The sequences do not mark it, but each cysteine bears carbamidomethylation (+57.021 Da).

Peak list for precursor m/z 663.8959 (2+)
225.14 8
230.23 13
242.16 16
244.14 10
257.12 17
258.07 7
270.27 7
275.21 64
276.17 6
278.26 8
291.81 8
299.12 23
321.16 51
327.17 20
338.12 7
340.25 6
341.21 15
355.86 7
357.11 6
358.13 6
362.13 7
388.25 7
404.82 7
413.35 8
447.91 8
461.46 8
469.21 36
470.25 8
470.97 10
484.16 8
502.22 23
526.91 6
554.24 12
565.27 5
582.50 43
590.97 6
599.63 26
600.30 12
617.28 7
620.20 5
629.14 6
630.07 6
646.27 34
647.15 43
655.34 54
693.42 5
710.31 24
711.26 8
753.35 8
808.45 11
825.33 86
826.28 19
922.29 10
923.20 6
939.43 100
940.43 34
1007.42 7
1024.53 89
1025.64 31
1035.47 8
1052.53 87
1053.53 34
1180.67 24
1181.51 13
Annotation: 939.43: b8, 1052.53: b9, 825.33: b7, 275.21: y2, 582.50: b5, 469.21: b4, 940.43: b8 iso1, 1053.53: b9 iso1, 1180.67: b10, 710.31: b6, 502.22: y4, 826.28: b7 iso1, 257.12: y2-H2O, 242.16: a2, 341.21: b3, 1181.51: b10 iso1, 554.24: a5, 600.30: y5-NH3, 808.45: b7-NH3, 922.29: b8-NH3, 484.16: y4-H2O, 413.35: b7++, 291.81: b5++, 470.25: b4 iso1, 711.26: b6 iso1, 1035.47: b9-NH3, 388.25: y3, 270.27: b2, 617.28: y5, 923.20: b8-NH3 iso1, 565.27: b5-NH3, 693.42: b6-NH3
Peptide: RIAQLQDNIKK
ID confidence: high, 99%
Also possible: -
Modified residues: none
Calculated monoisotopic mass: 1325.7779 Da
Matched intensity: 59%
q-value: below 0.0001
Protein match: Uncharacterized protein YceH (yceH, O34833)
Residues: 348-358
Organism: Bacillus subtilis
Neutral mass: 1325.777 Da
Residues whose order the peaks leave open: R1-I2

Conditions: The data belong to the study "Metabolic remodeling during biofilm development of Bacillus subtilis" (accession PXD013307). Species sampled: Bacillus subtilis subsp. subtilis NCIB 3610 = ATCC 6051 = DSM 10. Recorded for this sample: strain: NCIB 3610; material: pellicle biofilm cells; time: 28 h. Digest: trypsin. For these spectra the fragmentation method was HCD. Fragment tolerance: 0.5 m/z.